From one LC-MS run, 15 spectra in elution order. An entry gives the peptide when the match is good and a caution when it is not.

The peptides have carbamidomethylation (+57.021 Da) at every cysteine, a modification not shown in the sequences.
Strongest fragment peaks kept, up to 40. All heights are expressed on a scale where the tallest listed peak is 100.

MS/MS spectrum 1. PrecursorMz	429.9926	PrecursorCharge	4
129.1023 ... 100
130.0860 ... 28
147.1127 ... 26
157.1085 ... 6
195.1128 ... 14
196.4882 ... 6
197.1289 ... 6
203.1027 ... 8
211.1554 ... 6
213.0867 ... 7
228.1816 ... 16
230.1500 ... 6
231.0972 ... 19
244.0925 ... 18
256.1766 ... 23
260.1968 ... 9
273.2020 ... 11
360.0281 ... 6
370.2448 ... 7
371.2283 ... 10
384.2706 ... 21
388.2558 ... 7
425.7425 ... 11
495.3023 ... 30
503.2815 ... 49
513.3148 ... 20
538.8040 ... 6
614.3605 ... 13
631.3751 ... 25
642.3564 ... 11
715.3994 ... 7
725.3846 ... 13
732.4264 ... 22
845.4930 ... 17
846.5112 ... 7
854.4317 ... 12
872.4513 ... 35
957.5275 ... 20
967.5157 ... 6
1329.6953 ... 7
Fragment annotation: y1-H2O at 129.1023; y1-NH3 at 130.0860; y1 at 147.1127; b2-H2O at 197.1289; int TK at 230.1500; int N(deam)AG at 244.0925; y5 at 503.2815; y6-NH3 at 614.3605; y6 at 631.3751; y7-NH3 at 715.3994; b7-H2O at 725.3846; y7 at 732.4264; y8 at 845.4930; b8-H2O at 854.4317; y9-NH3 at 957.5275; b9-H2O at 967.5157
Top hit: TLEEKAAELTKLN(deam)AGK (confidence 75%) or other (confidence 25%)

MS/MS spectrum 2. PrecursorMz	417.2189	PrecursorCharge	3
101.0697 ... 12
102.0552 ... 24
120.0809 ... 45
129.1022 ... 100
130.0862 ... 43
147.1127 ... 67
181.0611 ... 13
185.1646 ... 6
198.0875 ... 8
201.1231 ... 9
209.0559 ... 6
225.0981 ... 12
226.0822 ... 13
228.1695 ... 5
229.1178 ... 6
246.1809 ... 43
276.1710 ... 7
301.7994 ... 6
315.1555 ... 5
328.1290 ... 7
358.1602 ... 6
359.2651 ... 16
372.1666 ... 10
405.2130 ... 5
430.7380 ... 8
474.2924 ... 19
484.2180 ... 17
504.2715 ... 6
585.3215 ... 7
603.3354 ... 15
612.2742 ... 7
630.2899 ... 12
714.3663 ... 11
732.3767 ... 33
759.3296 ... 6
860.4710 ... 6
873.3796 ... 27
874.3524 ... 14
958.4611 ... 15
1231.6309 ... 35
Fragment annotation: a1 at 101.0697; Imm-E at 102.0552; Imm-F at 120.0809; y1-H2O at 129.1022; y1-NH3 at 130.0862; y1 at 147.1127; int DI-CO at 201.1231; b2-H2O at 225.0981; b2-NH3 at 226.0822; y2-H2O at 228.1695; int DI at 229.1178; y2 at 246.1809; int FK at 276.1710; b5-H2O++ at 315.1555; int EDI at 358.1602; y3 at 359.2651; b3-H2O at 372.1666; int FKE at 405.2130; y7++ at 430.7380; y4 at 474.2924; y8++ at 504.2715; y5-H2O at 585.3215; y5 at 603.3354; b5-NH3 at 630.2899; y6-H2O at 714.3663; y6 at 732.3767; b6-NH3 at 759.3296; y7 at 860.4710; b7-H2O at 873.3796; b7-NH3 at 874.3524
Top hit: QNFKEEDIVK (confidence 99%)
Monoisotopic mass: 1248.6350 Da; Order not fixed by the main ion series: Q1-N2

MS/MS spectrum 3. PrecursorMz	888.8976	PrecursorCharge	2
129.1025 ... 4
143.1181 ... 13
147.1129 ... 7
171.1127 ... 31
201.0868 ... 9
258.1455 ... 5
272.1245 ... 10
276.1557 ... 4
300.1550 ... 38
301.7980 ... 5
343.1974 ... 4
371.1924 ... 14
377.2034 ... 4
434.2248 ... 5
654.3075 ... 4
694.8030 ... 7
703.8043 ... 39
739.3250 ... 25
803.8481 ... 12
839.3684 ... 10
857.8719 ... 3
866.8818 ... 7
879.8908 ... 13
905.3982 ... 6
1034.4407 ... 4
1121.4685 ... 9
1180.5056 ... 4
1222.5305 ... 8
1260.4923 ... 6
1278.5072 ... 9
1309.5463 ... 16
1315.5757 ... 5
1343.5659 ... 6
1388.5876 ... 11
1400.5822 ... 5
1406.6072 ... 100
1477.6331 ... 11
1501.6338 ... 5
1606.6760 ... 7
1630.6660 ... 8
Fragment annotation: y1-H2O at 129.1025; a2 at 143.1181; y1 at 147.1129; b2 at 171.1127; int AE at 201.0868; y2-H2O at 258.1455; int AEA at 272.1245; y2 at 276.1557; b3 at 300.1550; a4 at 343.1974; b4 at 371.1924; y3 at 377.2034; y4 at 434.2248; y6 at 654.3075; y14-H2O++ at 694.8030; y14++ at 703.8043; y15++ at 739.3250; y16++ at 803.8481; y17++ at 839.3684; prec-H2O++ at 879.8908; y10 at 1034.4407; y11 at 1121.4685; b13 at 1180.5056; y12 at 1222.5305; y13 at 1309.5463; a14 at 1315.5757; b14 at 1343.5659; y14-H2O at 1388.5876; b15 at 1400.5822; y14 at 1406.6072; y15 at 1477.6331; b16 at 1501.6338; y16 at 1606.6760; b17 at 1630.6660
Top hit: VAEAPSTSEGTAGYGTEK + a sodium ion in place of a proton (+21.982 Da) (site open) (confidence 90%)

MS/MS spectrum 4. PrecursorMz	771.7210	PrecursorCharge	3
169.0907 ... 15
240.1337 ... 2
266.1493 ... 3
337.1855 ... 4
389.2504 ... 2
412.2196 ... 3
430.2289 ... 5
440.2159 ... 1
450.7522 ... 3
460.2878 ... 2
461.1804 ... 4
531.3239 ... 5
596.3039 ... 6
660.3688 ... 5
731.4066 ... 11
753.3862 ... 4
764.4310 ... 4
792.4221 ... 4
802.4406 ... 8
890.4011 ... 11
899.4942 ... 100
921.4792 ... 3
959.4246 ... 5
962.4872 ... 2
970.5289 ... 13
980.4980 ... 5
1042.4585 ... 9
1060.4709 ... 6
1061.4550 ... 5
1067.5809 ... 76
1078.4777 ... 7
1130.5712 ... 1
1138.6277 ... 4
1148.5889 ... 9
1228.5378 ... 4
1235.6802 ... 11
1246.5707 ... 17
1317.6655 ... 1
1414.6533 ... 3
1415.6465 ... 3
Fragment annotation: int APA at 240.1337; int PAP at 266.1493; int PAPA at 337.1855; y4 at 389.2504; b4-H2O at 412.2196; b4 at 430.2289; int PAAEA at 440.2159; y5 at 460.2878; int PS(ph)PV at 461.1804; y6 at 531.3239; b6-H3PO4 at 596.3039; y7 at 660.3688; y8 at 731.4066; b8-H3PO4 at 792.4221; y9 at 802.4406; b8 at 890.4011; y10 at 899.4942; b9-H2O at 959.4246; y11 at 970.5289; b10-H3PO4 at 980.4980; b10-H2O at 1060.4709; b10-NH3 at 1061.4550; y12 at 1067.5809; b10 at 1078.4777; y13 at 1138.6277; b12-H3PO4 at 1148.5889; y14 at 1235.6802; b12 at 1246.5707; b14 at 1414.6533; b14 M+1 at 1415.6465
Top hit: KAETPS(ph)PVSTPAPAPAAEAAGGKK (confidence 95%)
Monoisotopic mass: 2312.1413 Da; Order not fixed by the main ion series: K1-T4, P5-V8, S9-T10, G21-K24

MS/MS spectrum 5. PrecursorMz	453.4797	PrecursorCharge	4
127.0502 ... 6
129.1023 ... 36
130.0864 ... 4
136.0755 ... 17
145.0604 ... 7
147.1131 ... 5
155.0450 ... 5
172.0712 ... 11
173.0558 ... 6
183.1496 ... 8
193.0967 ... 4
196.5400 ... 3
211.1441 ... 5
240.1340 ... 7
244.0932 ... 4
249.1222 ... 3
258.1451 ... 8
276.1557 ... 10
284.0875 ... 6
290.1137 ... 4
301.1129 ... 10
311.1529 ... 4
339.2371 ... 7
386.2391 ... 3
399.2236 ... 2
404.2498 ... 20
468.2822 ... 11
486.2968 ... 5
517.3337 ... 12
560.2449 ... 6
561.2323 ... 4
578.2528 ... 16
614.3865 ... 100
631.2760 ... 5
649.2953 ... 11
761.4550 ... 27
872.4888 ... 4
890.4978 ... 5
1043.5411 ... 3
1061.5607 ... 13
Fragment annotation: y1-H2O at 129.1023; y1-NH3 at 130.0864; Imm-Y at 136.0755; a2 at 145.0604; y1 at 147.1131; b2-H2O at 155.0450; int GN at 172.0712; b2 at 173.0558; int PI-CO at 183.1496; int PI at 211.1441; int NE at 244.0932; y2-H2O at 258.1451; y2 at 276.1557; int GNE at 301.1129; int PIK at 339.2371; y3-H2O at 386.2391; y3 at 404.2498; int PIKE at 468.2822; y4 at 517.3337; b5-H2O at 560.2449; b5-NH3 at 561.2323; b5 at 578.2528; y5 at 614.3865; b6 at 649.2953; y6 at 761.4550; y7-H2O at 872.4888; y7 at 890.4978; y9 at 1061.5607
Top hit: N(deam)GYKNATGNEFPIKEK (confidence 60%) or NGYKN(deam)ATGNEFPIKEK (confidence 35%)

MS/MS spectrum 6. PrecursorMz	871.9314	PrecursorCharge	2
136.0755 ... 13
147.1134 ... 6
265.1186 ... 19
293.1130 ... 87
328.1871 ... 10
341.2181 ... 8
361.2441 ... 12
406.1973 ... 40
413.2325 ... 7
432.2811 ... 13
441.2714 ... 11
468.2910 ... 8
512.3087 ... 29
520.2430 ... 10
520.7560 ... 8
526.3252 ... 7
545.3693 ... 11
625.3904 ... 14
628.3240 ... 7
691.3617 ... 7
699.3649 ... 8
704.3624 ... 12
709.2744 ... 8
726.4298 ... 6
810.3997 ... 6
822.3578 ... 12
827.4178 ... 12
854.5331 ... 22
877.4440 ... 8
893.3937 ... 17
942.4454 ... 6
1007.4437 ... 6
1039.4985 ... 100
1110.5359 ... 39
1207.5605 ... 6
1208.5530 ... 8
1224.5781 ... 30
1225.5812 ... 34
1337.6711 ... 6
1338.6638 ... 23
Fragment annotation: Imm-Y at 136.0755; y1 at 147.1134; a2 at 265.1186; b2 at 293.1130; int ILN at 341.2181; b3 at 406.1973; y4 at 468.2910; y5 at 628.3240; y6 at 699.3649; b6 at 704.3624; int PDQACH at 709.2744; y7-NH3 at 810.3997; y7 at 827.4178; y8 at 942.4454; y9 at 1039.4985; y10 at 1110.5359; y11-NH3 at 1207.5605; y11 at 1224.5781; y11 M+1 at 1225.5812; y12 at 1337.6711
Top hit: YEILNAPDQACHLAK (confidence 99%)
Monoisotopic mass: 1741.8458 Da; Order not fixed by the main ion series: Y1-E2, H12-A14

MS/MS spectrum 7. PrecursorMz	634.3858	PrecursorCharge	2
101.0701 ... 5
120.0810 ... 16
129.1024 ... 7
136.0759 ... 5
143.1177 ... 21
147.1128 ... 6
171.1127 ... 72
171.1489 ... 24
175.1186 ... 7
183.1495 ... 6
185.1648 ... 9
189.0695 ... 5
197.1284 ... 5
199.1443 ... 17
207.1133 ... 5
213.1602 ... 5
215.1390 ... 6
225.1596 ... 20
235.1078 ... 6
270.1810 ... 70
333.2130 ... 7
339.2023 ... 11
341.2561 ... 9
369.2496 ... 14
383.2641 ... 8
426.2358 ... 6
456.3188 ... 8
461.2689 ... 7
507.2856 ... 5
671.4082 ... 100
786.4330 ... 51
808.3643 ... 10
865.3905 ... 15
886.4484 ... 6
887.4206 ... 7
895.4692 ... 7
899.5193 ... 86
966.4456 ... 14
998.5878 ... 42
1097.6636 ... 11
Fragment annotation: Imm-Q at 101.0701; y1-H2O at 129.1024; a2 at 143.1177; y1 at 147.1128; b2 at 171.1127; int VV-CO at 171.1489; int VI-CO at 185.1648; int VV at 199.1443; int VI at 213.1602; b3 at 270.1810; y3 at 333.2130; int PIQ at 339.2023; a4 at 341.2561; b4 at 369.2496; int AVVI at 383.2641; int PIQS at 426.2358; y4 at 461.2689; y6 at 671.4082; y7 at 786.4330; y8 at 899.5193; y9 at 998.5878; y10 at 1097.6636
Top hit: VAVVIDPIQSVK (confidence 99%)
Monoisotopic mass: 1266.7547 Da; Order not fixed by the main ion series: V1-A2, P7-I8, S10-V11

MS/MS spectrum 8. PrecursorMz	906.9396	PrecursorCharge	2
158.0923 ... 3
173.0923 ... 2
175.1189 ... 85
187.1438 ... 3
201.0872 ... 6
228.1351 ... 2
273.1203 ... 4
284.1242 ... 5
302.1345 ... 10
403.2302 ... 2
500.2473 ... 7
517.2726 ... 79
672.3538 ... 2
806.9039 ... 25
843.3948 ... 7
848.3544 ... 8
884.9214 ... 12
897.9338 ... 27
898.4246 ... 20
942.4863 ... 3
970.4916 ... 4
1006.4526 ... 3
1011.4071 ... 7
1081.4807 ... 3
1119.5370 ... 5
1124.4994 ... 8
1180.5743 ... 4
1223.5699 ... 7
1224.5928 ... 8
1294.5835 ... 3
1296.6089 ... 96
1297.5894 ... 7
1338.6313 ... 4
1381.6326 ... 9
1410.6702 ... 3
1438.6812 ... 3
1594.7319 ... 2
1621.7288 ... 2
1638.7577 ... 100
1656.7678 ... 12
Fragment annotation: none
Top hit: no peptide assigned

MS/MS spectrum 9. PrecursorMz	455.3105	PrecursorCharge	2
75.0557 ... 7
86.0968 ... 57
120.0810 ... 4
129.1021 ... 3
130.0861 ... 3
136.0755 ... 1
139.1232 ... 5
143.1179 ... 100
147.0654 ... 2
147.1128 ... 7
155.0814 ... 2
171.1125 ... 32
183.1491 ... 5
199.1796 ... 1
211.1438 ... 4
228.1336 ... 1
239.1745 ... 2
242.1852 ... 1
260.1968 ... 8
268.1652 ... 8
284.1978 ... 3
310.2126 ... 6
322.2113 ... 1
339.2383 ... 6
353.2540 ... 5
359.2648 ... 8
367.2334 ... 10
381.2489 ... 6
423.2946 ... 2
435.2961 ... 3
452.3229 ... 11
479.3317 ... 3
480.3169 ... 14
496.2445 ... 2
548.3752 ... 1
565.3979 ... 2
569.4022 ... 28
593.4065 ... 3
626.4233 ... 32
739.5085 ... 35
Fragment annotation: Imm-L/I at 86.0968; y1-H2O at 129.1021; y1-NH3 at 130.0861; a2 at 143.1179; y1 at 147.1128; int GP at 155.0814; b2 at 171.1125; int PI-CO at 183.1491; int PI at 211.1438; y2-H2O at 242.1852; y2 at 260.1968; int LGP at 268.1652; b3 at 284.1978; int PIV at 310.2126; y3 at 359.2648; int GPIV at 367.2334; int ILGP at 381.2489; int PIVI at 423.2946; y5 at 569.4022; y6 at 626.4233; y7 at 739.5085
Top hit: GILGPIVIK (confidence 99%)
Monoisotopic mass: 908.6059 Da; Order not fixed by the main ion series: G1-I2, P5-I6

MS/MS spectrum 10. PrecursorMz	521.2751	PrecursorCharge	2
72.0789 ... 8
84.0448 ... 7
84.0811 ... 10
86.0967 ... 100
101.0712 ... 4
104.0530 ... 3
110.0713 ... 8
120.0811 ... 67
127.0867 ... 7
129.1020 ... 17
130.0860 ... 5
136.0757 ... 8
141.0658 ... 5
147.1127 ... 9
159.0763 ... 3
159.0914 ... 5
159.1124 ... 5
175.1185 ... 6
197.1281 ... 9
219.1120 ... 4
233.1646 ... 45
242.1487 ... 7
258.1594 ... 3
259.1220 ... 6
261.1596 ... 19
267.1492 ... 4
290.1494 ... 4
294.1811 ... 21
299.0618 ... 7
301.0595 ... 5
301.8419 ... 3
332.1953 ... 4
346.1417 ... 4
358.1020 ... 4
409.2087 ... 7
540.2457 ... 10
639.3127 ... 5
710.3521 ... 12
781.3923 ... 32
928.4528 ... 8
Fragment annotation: Imm-V at 72.0789; Imm-K-NH3 at 84.0811; Imm-L/I at 86.0967; Imm-M at 104.0530; Imm-F at 120.0811; y1-H2O at 129.1020; y1-NH3 at 130.0860; y1 at 147.1127; int FA at 219.1120; a2 at 233.1646; int AAV at 242.1487; b2 at 261.1596; int FAA at 290.1494; y2 at 294.1811; b3 at 332.1953; int VMN(deam) at 346.1417; y3 at 409.2087; y4 at 540.2457; y5 at 639.3127; y6 at 710.3521; y7 at 781.3923; y8 at 928.4528
Top hit: IFAAVMN(deam)FK (confidence 99%)
Monoisotopic mass: 1040.5365 Da; Order not fixed by the main ion series: none

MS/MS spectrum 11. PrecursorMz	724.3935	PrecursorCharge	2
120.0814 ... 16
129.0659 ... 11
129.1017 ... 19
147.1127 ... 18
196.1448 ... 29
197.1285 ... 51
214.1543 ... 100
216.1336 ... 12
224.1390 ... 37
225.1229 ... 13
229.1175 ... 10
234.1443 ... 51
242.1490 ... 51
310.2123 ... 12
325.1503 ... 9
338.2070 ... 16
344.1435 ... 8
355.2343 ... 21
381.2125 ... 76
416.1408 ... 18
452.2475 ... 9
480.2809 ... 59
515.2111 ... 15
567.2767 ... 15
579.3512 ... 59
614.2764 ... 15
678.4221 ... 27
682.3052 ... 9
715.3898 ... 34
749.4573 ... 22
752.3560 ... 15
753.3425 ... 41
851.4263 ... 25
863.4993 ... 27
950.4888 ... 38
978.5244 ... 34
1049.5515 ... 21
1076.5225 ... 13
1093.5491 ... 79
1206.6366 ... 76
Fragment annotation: Imm-F at 120.0814; y1-H2O at 129.1017; y1 at 147.1127; a2 at 214.1543; y2-H2O at 216.1336; b2-H2O at 224.1390; b2-NH3 at 225.1229; int IN(deam) at 229.1175; y2 at 234.1443; b2 at 242.1490; b3-NH3 at 338.2070; int IN(deam)D at 344.1435; b3 at 355.2343; y3 at 381.2125; int N(deam)DNA at 416.1408; b4-H2O at 452.2475; y4 at 480.2809; b5-H2O at 567.2767; y5 at 579.3512; y6 at 678.4221; b6-NH3 at 682.3052; prec-H2O++ at 715.3898; y7 at 749.4573; b7-H2O at 752.3560; b7-NH3 at 753.3425; b8-H2O at 851.4263; y8 at 863.4993; b9-H2O at 950.4888; y9 at 978.5244; b10-H2O at 1049.5515; y10-NH3 at 1076.5225; y10 at 1093.5491; y11 at 1206.6366
Top hit: QLIN(deam)DNAVVVFSK (confidence 99%)
Monoisotopic mass: 1446.7718 Da; Order not fixed by the main ion series: Q1-L2

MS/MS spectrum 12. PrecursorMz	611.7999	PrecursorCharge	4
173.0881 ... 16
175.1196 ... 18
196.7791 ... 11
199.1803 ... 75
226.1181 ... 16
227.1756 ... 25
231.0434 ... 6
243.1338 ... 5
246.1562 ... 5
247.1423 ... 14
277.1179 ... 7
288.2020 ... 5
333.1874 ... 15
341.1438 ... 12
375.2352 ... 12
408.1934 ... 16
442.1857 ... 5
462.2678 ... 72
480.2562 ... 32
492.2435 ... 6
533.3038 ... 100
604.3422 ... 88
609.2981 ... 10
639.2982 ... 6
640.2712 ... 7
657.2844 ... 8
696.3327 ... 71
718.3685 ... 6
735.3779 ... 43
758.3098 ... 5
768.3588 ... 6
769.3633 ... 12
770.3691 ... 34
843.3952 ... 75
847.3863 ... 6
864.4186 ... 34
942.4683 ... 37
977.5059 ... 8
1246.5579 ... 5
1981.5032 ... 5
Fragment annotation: y1 at 175.1196; int PQ at 226.1181; int FE at 277.1179; y2 at 288.2020; int PQD at 341.1438; y3 at 375.2352; y4 at 462.2678; int KEYA at 492.2435; y5 at 533.3038; y6 at 604.3422; int PQDTSQ at 657.2844; y7-NH3 at 718.3685; y7 at 735.3779; y8-NH3 at 847.3863; y8 at 864.4186; b9 at 942.4683
Top hit: ATPQDTSQLKEYAFEMAASSIR (confidence 90%)
Monoisotopic mass: 2443.1689 Da; Order not fixed by the main ion series: A1-L9, K10-F14

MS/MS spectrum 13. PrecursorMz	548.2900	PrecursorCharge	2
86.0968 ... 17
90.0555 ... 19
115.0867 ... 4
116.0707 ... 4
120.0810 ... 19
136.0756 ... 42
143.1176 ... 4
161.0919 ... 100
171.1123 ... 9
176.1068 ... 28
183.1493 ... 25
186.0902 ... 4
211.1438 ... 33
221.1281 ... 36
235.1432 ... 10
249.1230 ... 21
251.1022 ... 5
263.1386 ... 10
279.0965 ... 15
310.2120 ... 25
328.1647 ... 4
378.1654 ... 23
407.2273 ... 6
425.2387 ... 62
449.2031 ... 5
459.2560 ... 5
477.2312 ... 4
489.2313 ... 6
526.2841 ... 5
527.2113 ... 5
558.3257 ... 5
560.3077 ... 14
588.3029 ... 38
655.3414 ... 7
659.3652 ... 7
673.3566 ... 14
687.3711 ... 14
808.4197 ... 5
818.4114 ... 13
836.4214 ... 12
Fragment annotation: Imm-L/I at 86.0968; y1 at 90.0555; Imm-F at 120.0810; Imm-Y at 136.0756; int VA-CO at 143.1176; y2 at 161.0919; int VA at 171.1123; int PI-CO at 183.1493; int PI at 211.1438; a2 at 221.1281; int YV-CO at 235.1432; b2 at 249.1230; int DY-CO at 251.1022; int YV at 263.1386; int DY at 279.0965; int PIV at 310.2120; b3-H2O at 328.1647; int VDY at 378.1654; int PIVD at 425.2387; int DYVA at 449.2031; b4 at 459.2560; int VDYV at 477.2312; b5 at 558.3257; int PIVDY at 588.3029; b6-H2O at 655.3414; b6 at 673.3566; int PIVDYV at 687.3711; a7 at 808.4197; b7-H2O at 818.4114; b7 at 836.4214
Top hit: FTPIVDYVAA (confidence 99%)
Monoisotopic mass: 1094.5648 Da; Order not fixed by the main ion series: F1-T2, P3-I4

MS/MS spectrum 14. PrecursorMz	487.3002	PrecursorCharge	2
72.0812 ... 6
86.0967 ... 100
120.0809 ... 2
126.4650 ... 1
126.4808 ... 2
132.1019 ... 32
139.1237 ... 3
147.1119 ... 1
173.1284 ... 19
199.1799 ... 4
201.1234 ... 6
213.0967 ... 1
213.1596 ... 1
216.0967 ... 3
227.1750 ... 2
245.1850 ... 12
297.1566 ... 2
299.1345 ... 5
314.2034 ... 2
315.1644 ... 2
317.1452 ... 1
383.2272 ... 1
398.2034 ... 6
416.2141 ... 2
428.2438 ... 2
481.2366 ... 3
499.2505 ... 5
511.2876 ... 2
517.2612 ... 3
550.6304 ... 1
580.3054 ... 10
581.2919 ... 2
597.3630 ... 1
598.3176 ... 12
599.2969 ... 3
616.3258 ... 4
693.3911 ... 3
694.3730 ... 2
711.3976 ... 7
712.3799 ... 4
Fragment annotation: Imm-V at 72.0812; Imm-L/I at 86.0967; y1 at 132.1019; a2 at 173.1284; b2 at 201.1234; int VL at 213.1596; int TN at 216.0967; y2-H2O at 227.1750; y2 at 245.1850; int NTV-H2O at 297.1566; int TNT-H2O at 299.1345; int NTV at 315.1644; int TNT at 317.1452; b4-H2O at 398.2034; b4 at 416.2141; b5-H2O at 499.2505; b5 at 517.2612; b6-H2O at 598.3176; b6 at 616.3258; b7-H2O at 711.3976
Top hit: SLTNTVLIL (confidence 98%)
Monoisotopic mass: 972.5855 Da; Order not fixed by the main ion series: S1-L2, T3-N4

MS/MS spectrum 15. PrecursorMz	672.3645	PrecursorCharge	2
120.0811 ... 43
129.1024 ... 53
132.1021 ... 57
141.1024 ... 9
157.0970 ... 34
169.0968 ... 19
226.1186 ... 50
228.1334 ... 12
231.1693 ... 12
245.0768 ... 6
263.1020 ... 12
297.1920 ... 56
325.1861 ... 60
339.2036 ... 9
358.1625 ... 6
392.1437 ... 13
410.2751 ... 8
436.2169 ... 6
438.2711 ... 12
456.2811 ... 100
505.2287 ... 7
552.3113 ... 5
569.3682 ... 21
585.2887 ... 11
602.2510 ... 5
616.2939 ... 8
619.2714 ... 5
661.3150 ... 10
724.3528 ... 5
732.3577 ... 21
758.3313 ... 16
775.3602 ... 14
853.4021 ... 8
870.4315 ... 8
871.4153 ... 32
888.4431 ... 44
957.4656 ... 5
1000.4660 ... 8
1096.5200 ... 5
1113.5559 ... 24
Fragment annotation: Imm-F at 120.0811; a2 at 129.1024; y1 at 132.1021; int PA-CO at 141.1024; b2 at 157.0970; int PA at 169.0968; int PAG at 226.1186; int LN at 228.1334; y2 at 231.1693; int DE at 245.0768; int FD at 263.1020; int NLP at 325.1861; int LPAG at 339.2036; int DEL at 358.1625; int FDE at 392.1437; int LNLP at 438.2711; y5 at 456.2811; int FDEL at 505.2287; y6 at 569.3682; b6 at 661.3150; b7-NH3 at 758.3313; b7 at 775.3602; b8-H2O at 870.4315; b8-NH3 at 871.4153; b8 at 888.4431; b11-NH3 at 1096.5200; b11 at 1113.5559
Top hit: GVFDELNLPAGVL (confidence 99%)
Monoisotopic mass: 1342.7133 Da; Order not fixed by the main ion series: G1-V2, F3-L6, P9-G11

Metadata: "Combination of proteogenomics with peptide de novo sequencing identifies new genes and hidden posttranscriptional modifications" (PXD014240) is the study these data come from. The specimen is from Sordaria macrospora. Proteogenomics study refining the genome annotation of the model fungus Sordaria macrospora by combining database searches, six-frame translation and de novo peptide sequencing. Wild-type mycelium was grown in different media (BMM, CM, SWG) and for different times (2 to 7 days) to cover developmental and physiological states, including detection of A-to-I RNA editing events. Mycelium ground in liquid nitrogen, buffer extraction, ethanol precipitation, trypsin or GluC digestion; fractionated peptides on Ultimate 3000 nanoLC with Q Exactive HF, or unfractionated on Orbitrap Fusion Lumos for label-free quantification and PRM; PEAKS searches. Digestion of the proteins employed trypsin.